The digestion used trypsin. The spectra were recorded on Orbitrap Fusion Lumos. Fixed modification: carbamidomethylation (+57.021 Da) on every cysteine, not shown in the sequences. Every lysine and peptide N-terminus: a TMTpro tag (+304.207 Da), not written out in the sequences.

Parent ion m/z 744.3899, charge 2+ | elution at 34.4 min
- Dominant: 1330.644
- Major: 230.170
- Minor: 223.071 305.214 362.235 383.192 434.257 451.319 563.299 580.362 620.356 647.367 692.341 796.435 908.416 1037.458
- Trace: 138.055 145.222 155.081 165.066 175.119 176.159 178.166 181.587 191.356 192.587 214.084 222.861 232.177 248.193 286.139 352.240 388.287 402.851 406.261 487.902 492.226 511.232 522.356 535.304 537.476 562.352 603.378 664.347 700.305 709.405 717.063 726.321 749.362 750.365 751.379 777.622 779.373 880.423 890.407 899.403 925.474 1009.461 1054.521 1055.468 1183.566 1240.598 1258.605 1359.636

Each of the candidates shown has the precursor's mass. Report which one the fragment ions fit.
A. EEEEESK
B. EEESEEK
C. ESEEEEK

EEESEEK, choice B.

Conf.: 99%
Peak annotations: 305.21 cleaved tag; 406.26 a1; 434.26 b1; 451.32 y1; 535.30 a2; 562.35 y2-H2O; 563.30 b2; 580.36 y2; 664.35 a3; 692.34 b3; 709.41 y3; 751.38 a4; 779.37 b4; 796.44 y4; 880.42 a5; 890.41 b5-H2O; 908.42 b5; 925.47 y5; 1009.46 a6; 1037.46 b6; 1054.52 y6